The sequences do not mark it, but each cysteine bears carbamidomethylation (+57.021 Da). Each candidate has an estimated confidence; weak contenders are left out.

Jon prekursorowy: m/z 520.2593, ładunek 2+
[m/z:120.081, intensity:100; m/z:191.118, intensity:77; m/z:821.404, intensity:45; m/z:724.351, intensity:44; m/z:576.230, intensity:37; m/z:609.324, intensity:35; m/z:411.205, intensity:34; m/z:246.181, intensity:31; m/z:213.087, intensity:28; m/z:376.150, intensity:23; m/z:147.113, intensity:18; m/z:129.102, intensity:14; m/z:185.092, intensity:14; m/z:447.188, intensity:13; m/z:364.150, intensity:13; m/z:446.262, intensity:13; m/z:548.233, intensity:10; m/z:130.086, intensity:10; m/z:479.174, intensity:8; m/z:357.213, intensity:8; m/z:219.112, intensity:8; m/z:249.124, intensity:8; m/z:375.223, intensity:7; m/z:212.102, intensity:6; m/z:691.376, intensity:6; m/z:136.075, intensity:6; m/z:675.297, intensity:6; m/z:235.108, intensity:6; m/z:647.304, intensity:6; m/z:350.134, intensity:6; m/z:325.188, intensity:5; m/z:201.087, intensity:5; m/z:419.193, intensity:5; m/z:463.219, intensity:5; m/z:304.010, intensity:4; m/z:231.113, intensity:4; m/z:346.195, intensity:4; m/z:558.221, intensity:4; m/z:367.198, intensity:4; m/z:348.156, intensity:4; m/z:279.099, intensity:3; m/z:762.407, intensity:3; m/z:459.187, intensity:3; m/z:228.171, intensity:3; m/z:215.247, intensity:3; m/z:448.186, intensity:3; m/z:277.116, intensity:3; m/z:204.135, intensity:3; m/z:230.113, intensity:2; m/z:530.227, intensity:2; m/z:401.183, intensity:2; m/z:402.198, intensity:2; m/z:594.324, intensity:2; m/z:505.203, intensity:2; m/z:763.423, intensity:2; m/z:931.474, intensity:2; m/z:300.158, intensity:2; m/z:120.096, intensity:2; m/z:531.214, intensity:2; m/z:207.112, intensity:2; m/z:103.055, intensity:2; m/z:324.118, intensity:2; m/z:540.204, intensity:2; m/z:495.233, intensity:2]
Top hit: AFPDYAEVK - very high, 99%
Theoretical neutral mass: 1038.5022 Da | Mass error: +1.8 ppm | Intensity explained: 85% | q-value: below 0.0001 | Measured neutral mass: 1038.504 Da | Order taken from the database: A1-F2
Explained peaks: {"120.081": "Imm-F", "129.102": "y1-18", "130.086": "y1-17", "136.075": "Imm-Y", "147.113": "y1", "185.092": "int PD-28", "191.118": "a2", "201.087": "int AE", "207.112": "int YA-28", "213.087": "int PD", "219.112": "b2", "228.171": "y2-18", "235.108": "int YA", "246.181": "y2", "279.099": "int DY", "300.158": "int AEV", "350.134": "int DYA", "357.213": "y3-18", "364.150": "int YAE", "375.223": "y3", "376.150": "int PDY", "402.198": "y7-18(2+)", "411.205": "y7(2+)", "446.262": "y4", "447.188": "int PDYA", "463.219": "int YAEV", "479.174": "int DYAE", "576.230": "int PDYAE", "609.324": "y5", "675.297": "int PDYAEV", "724.351": "y6", "821.404": "y7"}

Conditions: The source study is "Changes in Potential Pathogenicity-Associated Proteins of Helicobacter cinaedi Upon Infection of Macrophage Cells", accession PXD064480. Sample origin: Helicobacter cinaedi CCUG 18818 = ATCC BAA-847. The sample: strain: ATCC BAA-847. Protease used: trypsin. Run on Q Exactive HF.